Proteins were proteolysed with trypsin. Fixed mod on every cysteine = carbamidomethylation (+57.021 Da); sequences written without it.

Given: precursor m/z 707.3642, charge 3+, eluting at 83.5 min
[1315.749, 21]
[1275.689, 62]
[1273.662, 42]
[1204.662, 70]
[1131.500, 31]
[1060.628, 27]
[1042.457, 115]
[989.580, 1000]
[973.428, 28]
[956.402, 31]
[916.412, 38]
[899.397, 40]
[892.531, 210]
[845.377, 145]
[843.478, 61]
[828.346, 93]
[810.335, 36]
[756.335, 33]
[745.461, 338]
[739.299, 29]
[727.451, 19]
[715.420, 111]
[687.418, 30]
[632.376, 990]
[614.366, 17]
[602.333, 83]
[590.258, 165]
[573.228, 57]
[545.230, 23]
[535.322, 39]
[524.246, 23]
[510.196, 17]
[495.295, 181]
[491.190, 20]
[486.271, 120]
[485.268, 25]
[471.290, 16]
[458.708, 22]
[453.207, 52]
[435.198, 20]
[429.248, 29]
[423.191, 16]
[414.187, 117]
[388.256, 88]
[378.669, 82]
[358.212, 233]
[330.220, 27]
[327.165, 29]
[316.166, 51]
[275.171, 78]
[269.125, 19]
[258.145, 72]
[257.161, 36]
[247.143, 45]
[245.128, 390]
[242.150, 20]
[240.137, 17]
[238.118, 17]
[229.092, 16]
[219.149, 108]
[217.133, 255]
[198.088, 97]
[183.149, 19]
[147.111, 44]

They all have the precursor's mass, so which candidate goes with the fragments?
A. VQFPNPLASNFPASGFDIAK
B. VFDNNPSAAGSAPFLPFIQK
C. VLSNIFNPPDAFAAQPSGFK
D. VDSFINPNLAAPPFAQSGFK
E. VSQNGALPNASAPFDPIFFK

The answer is B, VFDNNPSAAGSAPFLPFIQK. Matched b and y ions stand at 1 for A, 18 for B, 1 for C, 1 for D and 1 for E.

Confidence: 99%
Peaks accounted for: y8 989.580; y5 632.376; int. PF 245.128; y6 745.461; int. PF-CO 217.133; int. PFL 358.212; y7 892.531; y8^2 495.295; b5 590.258; b8 845.377; int. PFIQ 486.271; b11-H2O 1042.457; int. PFLPFI 715.420; a2 219.149; b8-NH3 828.346; y3 388.256; int. PFLPF 602.333; y2 275.171; y2-NH3 258.145; y11 1204.662; y12 1275.689; b5-NH3 573.228; int. APF 316.166; b2 247.143; y1 147.111; b9-NH3 899.397; y4 535.322; b9 916.412; y2-H2O 257.161; b7-H2O 756.335; b12 1131.500; b10-NH3 956.402; int. PSAA 327.165; int. APFL 429.248; b10 973.428; y9 1060.628; int. FDNN 491.190; int. IQ 242.150; int. NN 229.092